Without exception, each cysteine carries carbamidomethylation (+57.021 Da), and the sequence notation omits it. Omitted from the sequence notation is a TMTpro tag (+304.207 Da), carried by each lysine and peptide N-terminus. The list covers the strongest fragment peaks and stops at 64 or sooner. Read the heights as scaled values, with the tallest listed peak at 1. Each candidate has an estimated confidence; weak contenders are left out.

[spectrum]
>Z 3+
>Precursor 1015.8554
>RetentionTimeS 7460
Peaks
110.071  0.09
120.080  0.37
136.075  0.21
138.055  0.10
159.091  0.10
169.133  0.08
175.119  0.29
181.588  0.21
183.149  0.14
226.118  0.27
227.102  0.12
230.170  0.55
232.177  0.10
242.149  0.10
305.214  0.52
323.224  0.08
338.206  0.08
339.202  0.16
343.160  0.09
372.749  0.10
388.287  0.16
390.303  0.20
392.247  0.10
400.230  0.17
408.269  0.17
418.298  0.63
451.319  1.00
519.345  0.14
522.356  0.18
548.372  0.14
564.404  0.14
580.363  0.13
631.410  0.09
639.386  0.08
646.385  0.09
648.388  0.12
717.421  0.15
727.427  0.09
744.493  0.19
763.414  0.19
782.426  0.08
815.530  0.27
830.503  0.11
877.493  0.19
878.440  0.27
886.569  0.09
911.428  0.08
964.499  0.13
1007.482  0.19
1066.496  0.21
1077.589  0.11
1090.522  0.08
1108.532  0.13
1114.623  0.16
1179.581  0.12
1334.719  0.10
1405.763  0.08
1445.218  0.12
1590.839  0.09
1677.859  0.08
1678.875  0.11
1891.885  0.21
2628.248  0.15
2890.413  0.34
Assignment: none found

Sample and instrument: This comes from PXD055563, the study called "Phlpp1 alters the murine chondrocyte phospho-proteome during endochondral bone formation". The sample derives from Mus musculus. The peptides result from digestion with trypsin. Data acquired on Orbitrap Fusion Lumos.